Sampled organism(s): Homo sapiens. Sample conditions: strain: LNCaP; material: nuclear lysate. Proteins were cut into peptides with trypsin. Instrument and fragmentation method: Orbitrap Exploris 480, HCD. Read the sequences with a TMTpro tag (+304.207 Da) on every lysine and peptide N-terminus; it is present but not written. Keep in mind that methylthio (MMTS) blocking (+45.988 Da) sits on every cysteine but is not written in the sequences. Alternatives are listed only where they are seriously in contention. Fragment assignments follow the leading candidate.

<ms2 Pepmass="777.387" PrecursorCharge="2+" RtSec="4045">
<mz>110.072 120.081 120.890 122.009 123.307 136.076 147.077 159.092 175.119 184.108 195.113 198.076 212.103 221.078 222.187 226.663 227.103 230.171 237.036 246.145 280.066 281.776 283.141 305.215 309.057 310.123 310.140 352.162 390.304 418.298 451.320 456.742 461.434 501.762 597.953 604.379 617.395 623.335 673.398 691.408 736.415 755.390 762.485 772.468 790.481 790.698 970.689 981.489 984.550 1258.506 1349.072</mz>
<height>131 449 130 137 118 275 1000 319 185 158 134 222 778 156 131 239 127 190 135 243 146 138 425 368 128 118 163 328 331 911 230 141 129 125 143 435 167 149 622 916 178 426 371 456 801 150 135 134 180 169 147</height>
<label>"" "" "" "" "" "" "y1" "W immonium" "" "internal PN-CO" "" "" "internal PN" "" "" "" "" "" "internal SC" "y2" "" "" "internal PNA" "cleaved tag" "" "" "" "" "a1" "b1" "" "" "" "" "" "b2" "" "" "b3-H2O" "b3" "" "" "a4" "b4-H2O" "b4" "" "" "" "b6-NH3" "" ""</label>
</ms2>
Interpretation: IWSVPNASCVQ
Assignment confidence: very high, 99%
Runners-up: none in contention
Modified residues: only the fixed ones; Formula: C62[13C]7H109N15[15N]2O19S2; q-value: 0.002; Protein match: Pre-mRNA-processing factor 19 (PRPF19, Q9UMS4); Residues: 290-300; Protein's organism: Homo sapiens; Measured neutral mass: 1552.759 Da; Order not fixed by the main ion series: P5-C9